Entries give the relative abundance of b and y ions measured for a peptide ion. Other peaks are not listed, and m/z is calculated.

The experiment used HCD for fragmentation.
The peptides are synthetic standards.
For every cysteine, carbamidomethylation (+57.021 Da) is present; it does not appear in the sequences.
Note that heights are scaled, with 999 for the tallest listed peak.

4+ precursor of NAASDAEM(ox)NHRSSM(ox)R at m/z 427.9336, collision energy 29
175.119	61	y(1)
186.087	550	b(2)
257.124	93	b(3)
350.824	74	y(8)+++
393.838	218	y(9)+++
395.193	291	y(6)++
417.517	999	y(10)+++
452.214	349	y(7)++
455.859	591	y(11)+++
484.870	803	y(12)+++
508.549	294	y(13)+++
525.732	572	y(8)++
590.253	717	y(9)++
625.772	870	y(10)++
683.285	738	y(11)++
726.801	599	y(12)++

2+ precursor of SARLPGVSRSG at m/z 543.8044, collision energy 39
159.076	371	b(2)
163.071	126	y(2)
315.178	257	b(3)
428.262	92	b(4)
462.772	100	b(9)++
562.294	85	y(6)
582.336	194	b(6)
659.347	999	y(7)
681.404	119	b(7)
772.431	241	y(8)

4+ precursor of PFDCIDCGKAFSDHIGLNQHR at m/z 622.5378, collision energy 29
175.119	107	y(1)
245.128	132	b(2)
312.178	30	y(2)
334.185	14	y(5)++
360.155	105	b(3)
362.696	50	y(6)++
419.238	186	y(7)++
440.236	45	y(3)
487.768	121	y(8)++
520.186	85	b(4)
527.274	17	y(14)+++
545.281	19	y(9)++
550.894	278	b(14)+++
554.279	153	y(4)
580.618	170	y(15)+++
582.744	30	b(10)++
588.589	49	b(15)+++
588.797	50	y(10)++
607.596	100	b(16)+++
618.960	56	y(16)+++
633.270	51	b(5)
645.291	38	b(17)+++
656.278	18	b(11)++
656.655	58	y(17)+++
662.331	97	y(11)++
667.363	105	y(5)
697.850	257	y(12)++
709.999	224	y(18)+++
724.385	999	y(6)
748.341	654	y(19)+++
757.308	342	b(13)++
761.897	23	y(13)++
790.408	123	y(14)++
797.364	554	y(20)+++
825.837	225	b(14)++
837.469	192	y(7)
870.423	126	y(15)++
927.937	196	y(16)++
974.528	35	y(8)
984.479	66	y(17)++
1064.494	24	y(18)++
1088.483	15	b(19)++
1513.609	18	b(13)

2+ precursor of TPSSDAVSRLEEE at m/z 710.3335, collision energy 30
148.060	166	y(1)
199.108	477	b(2)
277.103	83	y(2)
286.140	139	b(3)
373.172	85	b(4)
406.146	27	y(3)
451.222	36	b(9)++
488.199	182	b(5)
507.764	36	b(10)++
519.230	37	y(4)
559.236	80	b(6)
572.286	207	b(11)++
636.807	224	b(12)++
658.304	89	b(7)
659.810	999	y(12)++
675.331	107	y(5)
745.336	18	b(8)
762.363	582	y(6)
861.431	409	y(7)
901.437	68	b(9)
932.468	458	y(8)
1014.521	61	b(10)
1047.495	325	y(9)
1134.527	434	y(10)
1143.564	131	b(11)
1221.559	743	y(11)
1272.607	32	b(12)
1318.612	41	y(12)